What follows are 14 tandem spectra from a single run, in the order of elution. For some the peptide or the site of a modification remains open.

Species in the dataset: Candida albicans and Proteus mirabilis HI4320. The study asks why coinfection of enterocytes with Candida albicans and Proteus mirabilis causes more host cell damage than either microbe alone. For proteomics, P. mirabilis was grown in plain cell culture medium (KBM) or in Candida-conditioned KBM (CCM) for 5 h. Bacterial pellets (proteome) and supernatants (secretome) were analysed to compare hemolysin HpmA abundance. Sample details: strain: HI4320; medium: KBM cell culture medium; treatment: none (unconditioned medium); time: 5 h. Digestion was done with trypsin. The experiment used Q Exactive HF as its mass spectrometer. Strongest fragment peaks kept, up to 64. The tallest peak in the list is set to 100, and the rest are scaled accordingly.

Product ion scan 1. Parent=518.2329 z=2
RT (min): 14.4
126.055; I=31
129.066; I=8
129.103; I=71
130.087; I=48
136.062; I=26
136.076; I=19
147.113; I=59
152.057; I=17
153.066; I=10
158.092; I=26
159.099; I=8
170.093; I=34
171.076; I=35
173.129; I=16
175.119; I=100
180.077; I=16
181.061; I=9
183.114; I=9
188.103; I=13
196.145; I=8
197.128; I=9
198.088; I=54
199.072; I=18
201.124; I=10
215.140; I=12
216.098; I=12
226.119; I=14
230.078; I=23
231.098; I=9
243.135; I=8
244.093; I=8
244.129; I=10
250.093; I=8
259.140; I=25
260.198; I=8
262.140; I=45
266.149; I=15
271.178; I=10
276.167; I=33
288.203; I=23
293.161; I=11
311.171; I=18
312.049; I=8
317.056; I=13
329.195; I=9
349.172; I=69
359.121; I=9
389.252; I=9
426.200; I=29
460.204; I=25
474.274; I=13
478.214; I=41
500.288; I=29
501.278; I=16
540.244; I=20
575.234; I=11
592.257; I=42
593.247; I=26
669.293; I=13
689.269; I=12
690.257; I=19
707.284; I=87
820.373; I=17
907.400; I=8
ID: QSLN[Deamidated]NESDK
Confidence: 55%
Alternatives: QSLNN[Deamidated]ESDK (prob. 45%)
The peaks do not settle the modification site.
Interpreted peaks under the best match:
129.103  y1-H2O
130.087  y1-NH3
147.113  y1
173.129  int SL-CO
183.114  int SL-H2O
188.103  a2
198.088  b2-H2O
199.072  b2-NH3
201.124  int SL
216.098  b2
230.078  int N[Deamidated]N
231.098  y4-NH3++
244.093  int NE
244.129  y2-H2O
262.140  y2
311.171  b3-H2O
349.172  y3
359.121  int N[Deamidated]NE
426.200  b4-H2O
460.204  y4-H2O
478.214  y4
540.244  b5-H2O
575.234  y5-NH3
592.257  y5
689.269  y6-H2O
690.257  y6-NH3
707.284  y6
820.373  y7
907.400  y8

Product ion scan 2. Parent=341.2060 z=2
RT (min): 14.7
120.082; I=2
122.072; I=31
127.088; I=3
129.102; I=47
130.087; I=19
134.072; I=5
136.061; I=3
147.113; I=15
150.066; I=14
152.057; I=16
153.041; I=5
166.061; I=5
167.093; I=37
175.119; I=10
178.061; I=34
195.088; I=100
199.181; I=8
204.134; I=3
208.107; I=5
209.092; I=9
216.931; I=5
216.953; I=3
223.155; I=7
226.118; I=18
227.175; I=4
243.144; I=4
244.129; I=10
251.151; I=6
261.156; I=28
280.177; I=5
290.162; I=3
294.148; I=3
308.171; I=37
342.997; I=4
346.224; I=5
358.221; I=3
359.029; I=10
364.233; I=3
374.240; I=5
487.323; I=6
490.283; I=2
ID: HGIIGGK
Confidence: 98%
Interpreted peaks:
129.102  y1-H2O
130.087  y1-NH3
147.113  y1
167.093  a2
195.088  b2
199.181  int II-CO
204.134  y2
227.175  int II
243.144  y3-H2O
244.129  y3-NH3
261.156  y3
280.177  a3
290.162  b3-H2O
308.171  b3
374.240  y4
487.323  y5

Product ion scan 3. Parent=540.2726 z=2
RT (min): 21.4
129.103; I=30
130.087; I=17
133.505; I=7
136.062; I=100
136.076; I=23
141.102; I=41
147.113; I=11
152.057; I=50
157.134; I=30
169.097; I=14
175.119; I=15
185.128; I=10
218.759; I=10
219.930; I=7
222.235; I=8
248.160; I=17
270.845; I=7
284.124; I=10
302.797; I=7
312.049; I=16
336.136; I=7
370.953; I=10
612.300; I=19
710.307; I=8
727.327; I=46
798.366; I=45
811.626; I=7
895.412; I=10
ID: IAPAN[Deamidated]SNYTK
Confidence: 95%
Interpreted peaks:
129.103  y1-H2O
130.087  y1-NH3
136.076  imm Y
141.102  int AP-CO
147.113  y1
157.134  a2
169.097  int AP
185.128  b2
248.160  y2
284.124  int PAN[Deamidated]
612.300  y5
710.307  y6-NH3
727.327  y6
798.366  y7
895.412  y8

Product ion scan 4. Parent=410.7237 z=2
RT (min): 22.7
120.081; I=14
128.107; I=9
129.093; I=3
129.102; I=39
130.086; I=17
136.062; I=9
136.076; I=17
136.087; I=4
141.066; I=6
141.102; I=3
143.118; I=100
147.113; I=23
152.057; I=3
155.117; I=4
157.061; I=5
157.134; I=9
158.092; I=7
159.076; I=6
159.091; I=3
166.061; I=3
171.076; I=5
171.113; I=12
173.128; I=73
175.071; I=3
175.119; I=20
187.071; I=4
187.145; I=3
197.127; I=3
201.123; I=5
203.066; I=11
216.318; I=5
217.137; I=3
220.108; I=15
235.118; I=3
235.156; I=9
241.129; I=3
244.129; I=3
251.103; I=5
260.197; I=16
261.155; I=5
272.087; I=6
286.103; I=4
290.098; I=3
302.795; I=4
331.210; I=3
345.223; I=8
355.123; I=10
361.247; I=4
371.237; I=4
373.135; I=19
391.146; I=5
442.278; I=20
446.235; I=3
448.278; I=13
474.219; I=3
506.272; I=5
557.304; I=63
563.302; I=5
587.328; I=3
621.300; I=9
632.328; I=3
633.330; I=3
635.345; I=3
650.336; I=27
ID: GLSDSTLK
Confidence: 99%
Interpreted peaks:
129.102  y1-H2O
130.086  y1-NH3
143.118  a2
147.113  y1
171.113  b2
260.197  y2
272.087  int SDS-H2O
290.098  int SDS
361.247  y3
391.146  int SDST
448.278  y4
563.302  y5
632.328  y6-H2O
650.336  y6

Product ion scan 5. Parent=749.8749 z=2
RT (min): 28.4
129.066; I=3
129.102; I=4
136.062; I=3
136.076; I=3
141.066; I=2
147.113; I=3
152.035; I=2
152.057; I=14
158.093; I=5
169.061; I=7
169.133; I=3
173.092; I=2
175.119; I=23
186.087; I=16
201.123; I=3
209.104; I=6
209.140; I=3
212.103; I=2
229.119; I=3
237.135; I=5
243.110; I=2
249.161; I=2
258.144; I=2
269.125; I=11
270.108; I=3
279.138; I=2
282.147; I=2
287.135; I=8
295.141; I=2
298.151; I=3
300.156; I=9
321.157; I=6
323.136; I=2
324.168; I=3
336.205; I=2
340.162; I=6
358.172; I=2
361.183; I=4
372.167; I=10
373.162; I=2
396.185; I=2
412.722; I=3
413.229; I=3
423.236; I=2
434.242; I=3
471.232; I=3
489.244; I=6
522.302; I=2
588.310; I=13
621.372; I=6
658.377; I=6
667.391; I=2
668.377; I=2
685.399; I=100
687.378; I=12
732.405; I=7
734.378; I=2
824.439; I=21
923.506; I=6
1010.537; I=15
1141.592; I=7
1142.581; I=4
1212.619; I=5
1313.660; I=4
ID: GQTAMSVHVVQGER
Confidence: 99%
Interpreted peaks:
158.093  a2
169.061  b2-NH3
173.092  int TA
175.119  y1
186.087  b2
209.140  int VH-CO
237.135  int VH
269.125  b3-H2O
270.108  b3-NH3
287.135  b3
324.168  int SVH
336.205  int VHV
340.162  b4-H2O
358.172  b4
361.183  y3
412.722  y7++
423.236  int SVHV
471.232  y4-H2O
489.244  y4
588.310  y5
687.378  y6
824.439  y7
923.506  y8
1010.537  y9
1212.619  y11
1313.660  y12

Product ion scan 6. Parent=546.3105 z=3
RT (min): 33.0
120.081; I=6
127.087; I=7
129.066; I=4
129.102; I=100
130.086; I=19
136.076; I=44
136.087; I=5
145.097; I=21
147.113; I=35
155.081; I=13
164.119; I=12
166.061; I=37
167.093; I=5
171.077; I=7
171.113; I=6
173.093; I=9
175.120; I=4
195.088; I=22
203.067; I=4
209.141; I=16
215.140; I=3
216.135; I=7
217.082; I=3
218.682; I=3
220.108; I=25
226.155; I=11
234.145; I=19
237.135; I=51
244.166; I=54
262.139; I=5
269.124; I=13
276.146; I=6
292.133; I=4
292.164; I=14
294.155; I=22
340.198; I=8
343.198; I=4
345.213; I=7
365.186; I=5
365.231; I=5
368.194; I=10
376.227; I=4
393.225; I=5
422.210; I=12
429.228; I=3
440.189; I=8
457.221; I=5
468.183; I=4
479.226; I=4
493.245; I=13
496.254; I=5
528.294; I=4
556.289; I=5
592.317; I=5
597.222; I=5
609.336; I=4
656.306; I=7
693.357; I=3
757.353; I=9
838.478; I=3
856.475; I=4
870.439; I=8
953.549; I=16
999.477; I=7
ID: VHGVYKPGNVQLTPK
Confidence: 99%
Interpreted peaks:
129.102  y1-H2O
130.086  y1-NH3
136.076  imm Y
147.113  y1
209.141  a2
226.155  y2-H2O
237.135  b2
244.166  y2
269.124  int PGN
276.146  b3-H2O
294.155  b3
343.198  int QLT
345.213  y3
365.231  a4
368.194  int PGNV
393.225  b4
457.221  int HGVY
496.254  int PGNVQ
528.294  a5
556.289  b5
609.336  int PGNVQL
838.478  y8-H2O
953.549  y9

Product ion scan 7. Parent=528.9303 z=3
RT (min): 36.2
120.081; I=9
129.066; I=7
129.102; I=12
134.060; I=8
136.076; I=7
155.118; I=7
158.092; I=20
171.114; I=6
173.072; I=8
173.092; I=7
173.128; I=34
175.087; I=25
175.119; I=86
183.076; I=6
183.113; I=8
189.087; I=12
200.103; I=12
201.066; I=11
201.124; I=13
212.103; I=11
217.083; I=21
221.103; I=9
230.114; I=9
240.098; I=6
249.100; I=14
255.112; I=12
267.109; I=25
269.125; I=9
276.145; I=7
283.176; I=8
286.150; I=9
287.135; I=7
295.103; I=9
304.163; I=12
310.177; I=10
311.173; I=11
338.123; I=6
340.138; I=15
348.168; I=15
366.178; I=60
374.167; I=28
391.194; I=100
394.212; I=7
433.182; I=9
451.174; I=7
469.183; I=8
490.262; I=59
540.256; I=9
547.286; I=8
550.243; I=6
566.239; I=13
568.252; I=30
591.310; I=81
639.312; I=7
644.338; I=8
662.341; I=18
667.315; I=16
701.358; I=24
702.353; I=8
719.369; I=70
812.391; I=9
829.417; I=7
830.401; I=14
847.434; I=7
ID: VEHW[Oxidation]VAQGATVSER
Confidence: 75%
Alternatives: another sequence or form (prob. 25%)
Interpreted peaks:
129.066  int GA
158.092  y1-NH3
171.114  int VA
173.092  int AT
175.119  y1
189.087  int SE-CO
200.103  int AQ
201.124  a2
212.103  int GAT-H2O
217.083  int SE
230.114  int GAT
249.100  int EH-H2O
267.109  int EH
286.150  y2-H2O
287.135  y2-NH3
304.163  y2
348.168  b3-H2O
366.178  b3
374.167  y3-NH3
391.194  y3
451.174  int EHW[Oxidation]-H2O
469.183  int EHW[Oxidation]
490.262  y4
540.256  a4
550.243  b4-H2O
568.252  b4
591.310  y5
644.338  y6-H2O
662.341  y6
667.315  b5
701.358  y7-H2O
719.369  y7
829.417  y8-H2O
830.401  y8-NH3
847.434  y8

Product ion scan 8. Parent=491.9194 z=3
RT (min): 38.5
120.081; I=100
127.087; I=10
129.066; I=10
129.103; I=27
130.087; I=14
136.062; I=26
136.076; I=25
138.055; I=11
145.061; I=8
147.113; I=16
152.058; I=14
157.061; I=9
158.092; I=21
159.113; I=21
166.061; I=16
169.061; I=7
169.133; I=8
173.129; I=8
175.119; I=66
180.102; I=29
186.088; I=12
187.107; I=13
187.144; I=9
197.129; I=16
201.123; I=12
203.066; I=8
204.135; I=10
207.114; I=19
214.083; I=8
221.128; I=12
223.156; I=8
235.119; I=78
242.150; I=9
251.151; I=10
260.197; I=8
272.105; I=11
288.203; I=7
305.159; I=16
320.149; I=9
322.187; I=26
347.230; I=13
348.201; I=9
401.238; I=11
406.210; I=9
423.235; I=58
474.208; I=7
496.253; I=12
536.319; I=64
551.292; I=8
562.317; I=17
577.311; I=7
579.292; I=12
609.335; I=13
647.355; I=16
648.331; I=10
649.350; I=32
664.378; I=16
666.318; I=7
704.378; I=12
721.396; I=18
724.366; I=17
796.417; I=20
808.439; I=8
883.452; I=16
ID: PHISSGSSGQLTFR
Confidence: 99%
Interpreted peaks:
120.081  imm F
145.061  int SG
158.092  y1-NH3
173.129  int IS-CO
175.119  y1
186.088  int GQ
201.123  int IS
223.156  int HI-CO
235.119  b2
242.150  int QL
251.151  int HI
305.159  y2-NH3
322.187  y2
348.201  b3
406.210  y3-NH3
423.235  y3
536.319  y4
551.292  a6
579.292  b6
647.355  y5-NH3
664.378  y5
666.318  b7
704.378  y6-NH3
721.396  y6
808.439  y7

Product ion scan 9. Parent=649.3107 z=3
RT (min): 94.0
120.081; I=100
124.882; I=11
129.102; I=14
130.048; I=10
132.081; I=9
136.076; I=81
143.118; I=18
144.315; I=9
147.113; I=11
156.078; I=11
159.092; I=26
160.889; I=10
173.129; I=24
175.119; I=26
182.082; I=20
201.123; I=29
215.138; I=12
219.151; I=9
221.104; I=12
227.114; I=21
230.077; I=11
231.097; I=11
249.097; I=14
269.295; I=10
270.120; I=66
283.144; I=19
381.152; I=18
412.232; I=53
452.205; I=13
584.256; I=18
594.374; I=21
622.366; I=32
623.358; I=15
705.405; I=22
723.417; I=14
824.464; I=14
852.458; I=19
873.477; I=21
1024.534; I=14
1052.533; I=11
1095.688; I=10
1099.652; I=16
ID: SRPAPITEAEFYWQHN
Confidence: 90%
Interpreted peaks:
120.081  imm F
136.076  imm Y
159.092  imm W
215.138  int IT
227.114  b2-NH3
231.097  int TE
270.120  y2
381.152  y3-NH3
412.232  b4
452.205  int WQH
584.256  y4
594.374  a6
622.366  b6
705.405  b7-H2O
723.417  b7
824.464  a8
852.458  b8
1052.533  b10

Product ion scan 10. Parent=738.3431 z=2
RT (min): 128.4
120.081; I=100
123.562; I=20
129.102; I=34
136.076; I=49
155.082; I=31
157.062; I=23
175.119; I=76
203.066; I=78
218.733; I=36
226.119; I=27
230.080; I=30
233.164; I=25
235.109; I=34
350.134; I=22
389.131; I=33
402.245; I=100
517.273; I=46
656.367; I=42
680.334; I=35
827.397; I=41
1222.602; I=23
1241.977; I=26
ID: SDADFIFYN[Deamidated]NLR
Confidence: 98%
Interpreted peaks:
120.081  imm F
136.076  imm Y
175.119  y1
203.066  b2
389.131  b4
402.245  y3
517.273  y4
680.334  y5
827.397  y6

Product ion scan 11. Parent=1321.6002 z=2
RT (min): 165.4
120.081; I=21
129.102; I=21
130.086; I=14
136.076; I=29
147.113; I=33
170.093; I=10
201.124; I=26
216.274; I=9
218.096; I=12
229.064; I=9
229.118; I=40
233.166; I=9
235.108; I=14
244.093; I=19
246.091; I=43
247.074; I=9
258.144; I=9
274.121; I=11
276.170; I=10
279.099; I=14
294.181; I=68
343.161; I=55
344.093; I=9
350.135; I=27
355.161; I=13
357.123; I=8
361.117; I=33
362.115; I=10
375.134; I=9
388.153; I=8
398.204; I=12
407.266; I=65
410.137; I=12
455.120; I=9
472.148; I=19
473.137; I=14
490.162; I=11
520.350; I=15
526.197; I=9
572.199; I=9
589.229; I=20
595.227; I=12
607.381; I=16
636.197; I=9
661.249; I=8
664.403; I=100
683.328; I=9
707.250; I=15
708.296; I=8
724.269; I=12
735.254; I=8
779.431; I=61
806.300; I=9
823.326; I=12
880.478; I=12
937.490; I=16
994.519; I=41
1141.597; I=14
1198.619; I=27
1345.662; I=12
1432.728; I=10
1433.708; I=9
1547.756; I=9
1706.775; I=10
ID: VENMDYALC[Carbamidomethyl]NSFGFGGTN[Deamidated]GSILFK
Confidence: 99%
Interpreted peaks:
120.081  imm F
129.102  y1-H2O
130.086  y1-NH3
136.076  imm Y
147.113  y1
201.124  a2
218.096  int NM-CO
229.118  b2
235.108  int YA
244.093  int EN
246.091  int NM
247.074  int MD
258.144  int GSI
274.121  int LC[Carbamidomethyl]
276.170  y2-H2O
279.099  int DY
294.181  y2
343.161  b3
350.135  int DYA
357.123  int ENM-H2O
361.117  int NMD
362.115  int C[Carbamidomethyl]NS
375.134  int ENM
407.266  y3
410.137  int MDY
490.162  int ENMD
520.350  y4
572.199  b5-NH3
589.229  b5
607.381  y5
664.403  y6
779.431  y7
806.300  b7-NH3
823.326  b7
880.478  y8
937.490  y9
994.519  y10
1141.597  y11
1198.619  y12
1706.775  y16

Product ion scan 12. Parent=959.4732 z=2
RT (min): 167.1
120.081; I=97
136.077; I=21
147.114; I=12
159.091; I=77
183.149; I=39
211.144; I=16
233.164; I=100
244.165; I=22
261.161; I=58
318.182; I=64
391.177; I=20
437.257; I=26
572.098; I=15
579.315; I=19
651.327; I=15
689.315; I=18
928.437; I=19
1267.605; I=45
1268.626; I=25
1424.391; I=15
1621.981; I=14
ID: FIGFWPIEGYEFTSPK
Confidence: 90%
Interpreted peaks:
120.081  imm F
136.077  imm Y
147.114  y1
159.091  imm W
183.149  int PI-CO
211.144  int PI
233.164  a2
244.165  y2
261.161  b2
318.182  b3
391.177  int GFW
579.315  y5
651.327  b5
689.315  int PIEGYE
928.437  y8
1267.605  y11

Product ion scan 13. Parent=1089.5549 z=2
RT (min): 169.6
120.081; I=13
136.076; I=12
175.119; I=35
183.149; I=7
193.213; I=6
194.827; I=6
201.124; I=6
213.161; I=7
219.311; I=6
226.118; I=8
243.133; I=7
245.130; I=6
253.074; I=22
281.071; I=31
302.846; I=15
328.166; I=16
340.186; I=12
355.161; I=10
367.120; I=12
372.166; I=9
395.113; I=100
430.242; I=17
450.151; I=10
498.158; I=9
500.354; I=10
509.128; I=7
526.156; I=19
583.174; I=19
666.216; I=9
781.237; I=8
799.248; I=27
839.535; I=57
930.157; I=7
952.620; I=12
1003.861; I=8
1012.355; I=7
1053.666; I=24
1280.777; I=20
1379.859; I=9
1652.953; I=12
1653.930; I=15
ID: C[Pyro-carbamidomethyl]HNMGTDVNITLPLEILVR
Confidence: 75%
Alternatives: another sequence or form (prob. 25%)
Interpreted peaks:
175.119  y1
213.161  int LV
243.133  int LE
253.074  a2
281.071  b2
340.186  int PLE
367.120  a3
395.113  b3
498.158  a4
500.354  y4
509.128  b4-NH3
526.156  b4
583.174  b5
666.216  b6-H2O
781.237  b7-H2O
799.248  b7
839.535  y7
952.620  y8
1012.355  b9
1053.666  y9
1280.777  y11
1379.859  y12
1652.953  y15

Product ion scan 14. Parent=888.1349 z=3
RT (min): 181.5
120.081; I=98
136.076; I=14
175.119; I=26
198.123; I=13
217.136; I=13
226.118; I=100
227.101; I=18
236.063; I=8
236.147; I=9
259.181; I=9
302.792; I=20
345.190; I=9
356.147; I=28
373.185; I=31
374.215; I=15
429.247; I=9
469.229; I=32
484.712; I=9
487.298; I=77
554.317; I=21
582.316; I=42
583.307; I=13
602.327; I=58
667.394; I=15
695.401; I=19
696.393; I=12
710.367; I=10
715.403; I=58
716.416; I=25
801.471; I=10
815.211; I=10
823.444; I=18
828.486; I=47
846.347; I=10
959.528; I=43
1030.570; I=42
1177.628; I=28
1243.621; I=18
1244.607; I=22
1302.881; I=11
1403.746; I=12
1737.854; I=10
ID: IPEELLQSFGEP[Oxidation]QFAMLLDLAQR selected as M+1
Confidence: 90%
Interpreted peaks:
120.081  imm F
175.119  y1
227.101  int PE
356.147  int PEE
374.215  y3
469.229  b4
487.298  y4
554.317  a5
582.316  b5
602.327  y5
695.401  b6
710.367  int PEELLQ
715.403  y6
823.444  b7
828.486  y7
959.528  y8
1030.570  y9
1177.628  y10
1243.621  b11